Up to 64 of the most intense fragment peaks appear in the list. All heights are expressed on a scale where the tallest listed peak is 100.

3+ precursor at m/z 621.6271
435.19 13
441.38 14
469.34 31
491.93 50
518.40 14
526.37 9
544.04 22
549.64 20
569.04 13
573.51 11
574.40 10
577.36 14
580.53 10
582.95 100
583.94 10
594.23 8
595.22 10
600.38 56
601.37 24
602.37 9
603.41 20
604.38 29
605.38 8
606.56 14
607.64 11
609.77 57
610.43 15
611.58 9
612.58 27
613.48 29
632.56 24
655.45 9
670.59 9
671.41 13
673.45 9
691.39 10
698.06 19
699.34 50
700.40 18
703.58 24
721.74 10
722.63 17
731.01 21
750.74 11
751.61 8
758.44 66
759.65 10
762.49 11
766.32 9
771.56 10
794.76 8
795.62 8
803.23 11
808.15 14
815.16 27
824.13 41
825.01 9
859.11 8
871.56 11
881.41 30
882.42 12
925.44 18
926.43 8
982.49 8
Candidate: LLNHAGC(+57.02)DPGEVMFFR (confidence 0.99)
Modified residues: carbamidomethylation on C7
Monoisotopic mass: 1861.8604 Da
Explained intensity: 37%
Backbone bonds with an ion: 6 of 15
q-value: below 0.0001
Peak labels:
b8²⁺	441.38
y3	469.34
y8²⁺	491.93
b10²⁺	518.40
b11²⁺	582.95
y4	600.38
y4 M+1	601.37
b12²⁺	632.56
b13²⁺	698.06
y5	699.34
y5 M+1	700.40
b14²⁺	771.56
b8	881.41
b8 M+1	882.42
y8	982.49

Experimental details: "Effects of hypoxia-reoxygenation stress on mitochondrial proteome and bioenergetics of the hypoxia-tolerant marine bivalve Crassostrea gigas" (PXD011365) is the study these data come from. Sample species: Magallana gigas. Sample details: material: gill mitochondria; extract: phosphoprotein-enriched mitochondrial proteins. The proteins were cleaved with trypsin. Fragmentation was done with CID. The fragment scans are low resolution (about ±0.5 m/z).